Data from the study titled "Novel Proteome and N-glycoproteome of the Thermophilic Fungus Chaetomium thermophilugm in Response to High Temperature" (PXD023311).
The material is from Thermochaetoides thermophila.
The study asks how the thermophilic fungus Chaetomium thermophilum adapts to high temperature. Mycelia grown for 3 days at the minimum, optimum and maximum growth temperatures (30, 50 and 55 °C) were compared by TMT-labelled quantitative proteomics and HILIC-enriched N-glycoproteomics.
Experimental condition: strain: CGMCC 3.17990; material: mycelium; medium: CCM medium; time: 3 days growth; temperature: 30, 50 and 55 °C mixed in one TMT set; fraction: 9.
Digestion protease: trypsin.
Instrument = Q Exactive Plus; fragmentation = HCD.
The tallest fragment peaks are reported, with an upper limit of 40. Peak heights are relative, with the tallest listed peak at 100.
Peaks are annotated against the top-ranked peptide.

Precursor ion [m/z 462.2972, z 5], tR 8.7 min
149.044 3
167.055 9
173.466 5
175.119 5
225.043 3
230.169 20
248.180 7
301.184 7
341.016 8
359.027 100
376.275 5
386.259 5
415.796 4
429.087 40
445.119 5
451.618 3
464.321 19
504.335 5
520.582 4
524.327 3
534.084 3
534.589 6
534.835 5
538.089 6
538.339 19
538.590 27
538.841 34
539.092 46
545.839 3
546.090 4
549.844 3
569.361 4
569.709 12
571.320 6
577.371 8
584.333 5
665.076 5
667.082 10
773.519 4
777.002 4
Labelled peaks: y1 +K[+229.1629] = 376.28 | y3^2 +PK[+229.1629] = 415.80 | y4^2 +P = 464.32 | y6^2 +PE = 577.37 | y7^3 +K[+229.1629] = 504.34 | y9^3 +PV = 569.71 | b3^2 +[+229.1629]-SQR = 301.18 | b3-17 = 584.33 | b6-17^2 = 569.36 | tag ion = 230.17
Top candidate: [+229.1629]-SQRPVK[+229.1629]PEPPK[+229.1629]K[+229.1629] (fairly confident, 90%)
Calculated monoisotopic mass: 2306.4610 Da | Precursor mass error: -4.9 ppm | Matched intensity: 19% | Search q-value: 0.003 | Organism: Chaetomium thermophilum | Order not shown by the fragments: S1-R3, P4-V5, P7-E8, P10-K11